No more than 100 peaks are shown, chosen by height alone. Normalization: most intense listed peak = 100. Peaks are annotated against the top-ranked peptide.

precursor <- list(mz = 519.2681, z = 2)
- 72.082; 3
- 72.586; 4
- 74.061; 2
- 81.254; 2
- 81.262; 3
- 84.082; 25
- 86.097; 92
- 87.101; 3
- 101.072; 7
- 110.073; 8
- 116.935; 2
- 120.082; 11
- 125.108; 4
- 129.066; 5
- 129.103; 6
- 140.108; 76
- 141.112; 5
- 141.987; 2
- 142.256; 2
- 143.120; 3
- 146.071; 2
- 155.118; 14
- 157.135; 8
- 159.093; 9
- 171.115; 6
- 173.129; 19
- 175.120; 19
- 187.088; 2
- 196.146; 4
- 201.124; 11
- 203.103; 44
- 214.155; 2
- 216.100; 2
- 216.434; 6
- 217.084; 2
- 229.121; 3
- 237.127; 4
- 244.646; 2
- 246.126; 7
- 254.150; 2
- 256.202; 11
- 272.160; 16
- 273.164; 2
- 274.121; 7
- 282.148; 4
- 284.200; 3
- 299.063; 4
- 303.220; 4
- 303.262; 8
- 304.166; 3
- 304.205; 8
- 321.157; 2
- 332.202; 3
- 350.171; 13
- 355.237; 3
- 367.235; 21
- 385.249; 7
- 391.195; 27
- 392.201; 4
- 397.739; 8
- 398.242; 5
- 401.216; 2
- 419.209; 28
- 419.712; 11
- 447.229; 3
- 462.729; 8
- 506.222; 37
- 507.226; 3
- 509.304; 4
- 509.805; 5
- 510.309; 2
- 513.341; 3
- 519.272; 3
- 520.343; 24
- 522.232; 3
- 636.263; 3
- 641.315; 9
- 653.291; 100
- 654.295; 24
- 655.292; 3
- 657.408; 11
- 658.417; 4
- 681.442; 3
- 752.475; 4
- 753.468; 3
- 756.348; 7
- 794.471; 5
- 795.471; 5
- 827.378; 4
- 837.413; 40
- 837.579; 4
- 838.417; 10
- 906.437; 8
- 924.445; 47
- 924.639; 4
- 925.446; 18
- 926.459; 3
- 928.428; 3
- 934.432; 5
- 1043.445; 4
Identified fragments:
175.120,y1
304.166,y2
391.195,y3
506.222,y4
653.291,y5
837.413,y6
419.209,y6^2
924.445,y7
462.729,y7^2
201.124,b2
385.249,b3
636.263,y5-NH3
906.437,y7-H2O
367.235,b3-H2O
173.129,a2
519.272,precursor^2
217.084,int(SE)
254.150,int(SK[Propionyl]-H2O)
272.160,int(SK[Propionyl])
447.229,int(K[Propionyl]FD)
86.097,L/I immonium
120.082,F immonium
87.101,L/I immonium+i
273.164,int(SK[Propionyl])+i
392.201,y3+i
419.712,y6^2+i
507.226,y4+i
654.295,y5+i
655.292,y5+2i
838.417,y6+i
925.446,y7+i
Assignment: LSK[Propionyl]FDSER
Conf.: 0.90
Chemical formula: C45H72N12O16
Monoisotopic mass: 1036.5189 Da
Matched intensity: 55%
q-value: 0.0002
From protein: AP-2 complex subunit mu (AP2M1, Q96CW1)
Location: 254-261
Organism: Homo sapiens

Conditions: The specimen is from Homo sapiens. Sample conditions: strain: U2OS; material: cells (histone gel bands from total extract). The digest was prepared with trypsin. Which instrument and fragmentation? Q Exactive HF and HCD.